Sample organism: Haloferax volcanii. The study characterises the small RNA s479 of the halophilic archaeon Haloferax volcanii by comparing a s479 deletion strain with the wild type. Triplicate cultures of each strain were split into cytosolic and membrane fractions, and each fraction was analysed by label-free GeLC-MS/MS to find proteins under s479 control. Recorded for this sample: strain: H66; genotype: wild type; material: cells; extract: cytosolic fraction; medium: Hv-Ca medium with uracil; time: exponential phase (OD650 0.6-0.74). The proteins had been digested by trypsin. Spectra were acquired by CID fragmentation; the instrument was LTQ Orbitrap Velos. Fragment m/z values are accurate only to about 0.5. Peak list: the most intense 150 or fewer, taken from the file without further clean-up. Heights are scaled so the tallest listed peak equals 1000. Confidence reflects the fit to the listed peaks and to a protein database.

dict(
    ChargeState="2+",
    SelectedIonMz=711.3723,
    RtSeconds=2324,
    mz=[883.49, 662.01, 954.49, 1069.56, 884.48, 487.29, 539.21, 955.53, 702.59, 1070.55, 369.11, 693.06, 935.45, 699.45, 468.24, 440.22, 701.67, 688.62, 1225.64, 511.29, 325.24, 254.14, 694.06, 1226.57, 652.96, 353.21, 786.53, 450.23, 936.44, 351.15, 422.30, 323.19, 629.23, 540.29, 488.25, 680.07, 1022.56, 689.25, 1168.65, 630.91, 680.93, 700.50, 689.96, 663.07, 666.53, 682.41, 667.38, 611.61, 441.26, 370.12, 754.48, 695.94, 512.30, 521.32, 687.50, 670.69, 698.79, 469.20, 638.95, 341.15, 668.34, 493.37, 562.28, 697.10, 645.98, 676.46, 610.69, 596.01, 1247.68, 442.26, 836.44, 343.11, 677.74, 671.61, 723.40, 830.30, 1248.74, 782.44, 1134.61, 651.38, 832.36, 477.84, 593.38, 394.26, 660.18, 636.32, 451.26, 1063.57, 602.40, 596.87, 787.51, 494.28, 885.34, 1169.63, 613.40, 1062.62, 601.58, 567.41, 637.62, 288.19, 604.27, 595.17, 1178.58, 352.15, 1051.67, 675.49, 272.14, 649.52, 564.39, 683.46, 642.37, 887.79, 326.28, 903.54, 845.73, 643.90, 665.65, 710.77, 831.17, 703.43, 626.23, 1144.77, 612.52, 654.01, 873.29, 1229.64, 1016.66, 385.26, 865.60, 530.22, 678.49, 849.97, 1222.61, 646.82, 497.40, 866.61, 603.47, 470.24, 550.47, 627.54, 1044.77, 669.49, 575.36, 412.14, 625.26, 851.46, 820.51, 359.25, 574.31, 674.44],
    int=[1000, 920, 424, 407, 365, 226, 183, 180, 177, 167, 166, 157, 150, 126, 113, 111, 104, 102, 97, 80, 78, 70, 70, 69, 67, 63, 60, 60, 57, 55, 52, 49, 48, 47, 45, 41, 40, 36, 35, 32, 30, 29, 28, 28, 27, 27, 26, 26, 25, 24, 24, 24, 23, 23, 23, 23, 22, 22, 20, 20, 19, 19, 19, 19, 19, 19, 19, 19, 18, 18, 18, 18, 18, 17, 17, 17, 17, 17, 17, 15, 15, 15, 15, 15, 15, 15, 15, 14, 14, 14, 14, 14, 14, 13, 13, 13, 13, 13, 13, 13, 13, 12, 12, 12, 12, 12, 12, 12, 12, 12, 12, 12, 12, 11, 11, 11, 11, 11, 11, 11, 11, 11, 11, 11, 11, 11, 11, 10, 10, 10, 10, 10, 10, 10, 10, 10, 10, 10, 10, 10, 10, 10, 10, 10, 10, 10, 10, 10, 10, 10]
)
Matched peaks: [(254.14, "b3"), (325.24, "a4"), (353.21, "b4"), (440.22, "a5"), (450.23, "b5-H2O"), (451.26, "b5-H2O isotope"), (468.24, "b5"), (487.29, "y5"), (488.25, "y5 isotope"), (511.29, "a6"), (521.32, "b6-H2O"), (539.21, "b6"), (540.29, "b6 isotope"), (662.01, "y14++"), (682.41, "y7-NH3"), (683.46, "y7-NH3 isotope"), (699.45, "y7"), (700.50, "y7 isotope"), (702.59, "parent-H2O++"), (786.53, "y8"), (787.51, "y8 isotope"), (883.49, "y9"), (884.48, "y9 isotope"), (935.45, "b10"), (954.49, "y10"), (955.53, "y10 isotope"), (1069.56, "y11"), (1070.55, "y11 isotope"), (1168.65, "y12"), (1169.63, "y12 isotope"), (1225.64, "y13"), (1226.57, "y13 isotope")]
Hits: {"VPGVDAPSPDGAALR": 0.99}
Modifications: none
Theoretical neutral mass: 1420.7310 Da
Precursor error: -0.7 ppm
Share of listed intensity explained: 67%